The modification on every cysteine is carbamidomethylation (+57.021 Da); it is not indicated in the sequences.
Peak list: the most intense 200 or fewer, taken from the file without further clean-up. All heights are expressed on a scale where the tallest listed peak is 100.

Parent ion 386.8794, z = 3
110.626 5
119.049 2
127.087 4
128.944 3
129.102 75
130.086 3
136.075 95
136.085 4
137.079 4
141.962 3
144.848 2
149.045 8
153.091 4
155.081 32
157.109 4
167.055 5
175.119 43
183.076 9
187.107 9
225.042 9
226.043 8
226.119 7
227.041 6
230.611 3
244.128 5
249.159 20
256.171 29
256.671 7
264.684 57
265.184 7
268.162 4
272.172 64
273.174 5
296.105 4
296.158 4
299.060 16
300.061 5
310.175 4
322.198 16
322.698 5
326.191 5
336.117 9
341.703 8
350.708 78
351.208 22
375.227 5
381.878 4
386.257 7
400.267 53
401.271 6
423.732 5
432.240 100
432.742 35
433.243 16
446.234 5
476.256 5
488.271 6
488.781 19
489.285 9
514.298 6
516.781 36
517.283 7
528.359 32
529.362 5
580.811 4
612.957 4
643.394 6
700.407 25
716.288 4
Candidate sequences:
#1 (-17.03)-QALYGDKKPR (prob. 0.99)
PTMs: cyclisation to pyroglutamate on the N-terminus | Molecular formula: C52H83N15O15 | Theoretical neutral mass: 1157.6193 Da | Precursor mass error: -2.5 ppm | Source protein: Regulation of nuclear pre-mRNA domain-containing protein 1A (RPRD1A, Q96P16) | Neutral mass: 1157.616 Da | Residues whose order the peaks leave open: Q1-A2
Labelled peaks: 175.119 -> y1 | 272.172 -> y2 | 400.267 -> y3 | 528.359 -> y4 | 264.684 -> y4²⁺ | 643.394 -> y5 | 322.198 -> y5²⁺ | 700.407 -> y6 | 350.708 -> y6²⁺ | 432.240 -> y7²⁺ | 488.781 -> y8²⁺ | 326.191 -> y8³⁺ | 183.076 -> b2 | 296.158 -> b3 | 157.109 -> y1-H2O | 256.171 -> y4-NH3²⁺ | 341.703 -> y6-H2O²⁺ | 155.081 -> a2 | 268.162 -> a3 | 244.128 -> int. DK | 336.117 -> int. YGD | 136.075 -> imm(Y) | 137.079 -> imm(Y) 13C | 256.671 -> y4-NH3²⁺ 13C | 265.184 -> y4²⁺ 13C | 273.174 -> y2 13C | 322.698 -> y5²⁺ 13C | 351.208 -> y6²⁺ 13C | 401.271 -> y3 13C | 432.742 -> y7²⁺ 13C | 433.243 -> y7²⁺ 13C2 | 489.285 -> y8²⁺ 13C | 529.362 -> y4 13C

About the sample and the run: Sample from Homo sapiens. The protease here was trypsin. Fragmentation: HCD.